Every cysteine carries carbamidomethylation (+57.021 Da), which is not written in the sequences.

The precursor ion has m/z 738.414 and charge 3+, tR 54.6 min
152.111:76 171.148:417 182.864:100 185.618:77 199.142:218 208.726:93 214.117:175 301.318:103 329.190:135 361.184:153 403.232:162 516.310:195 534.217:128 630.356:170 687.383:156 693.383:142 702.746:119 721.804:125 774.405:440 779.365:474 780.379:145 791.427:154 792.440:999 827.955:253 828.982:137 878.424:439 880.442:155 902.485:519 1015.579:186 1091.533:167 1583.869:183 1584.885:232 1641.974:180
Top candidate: VVVNFAPTIQEIKSGTVTPGR (probable, 90%)
Modified residues: none; Formula: C99H165N27O30; Calculated mass: 2212.2216 Da; Matched intensity: 50%; Organism: Homo sapiens; Precursor neutral mass: 2212.220 Da; Order not fixed by the main ion series: V3-F5, P7-T8, I9-E11, I12-K13, S14-G15, T16-T18, P19-R21
Ions assigned: a2 = 171.148, b2 = 199.142, int. VN = 214.117, y3 = 329.190, int. VNF = 361.184, b6 = 630.356, y13++ = 693.383, y8 = 774.405, b15++ = 792.440, y16++ = 827.955, y10 = 1015.579, b15 = 1583.869, b15 isotope = 1584.885

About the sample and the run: organism=Homo sapiens. Experimental condition: material: urine; method: MStern blot, Q Exactive, 75 min gradient, DDA. Enzyme used for proteolysis: trypsin. The fragmentation method was HCD.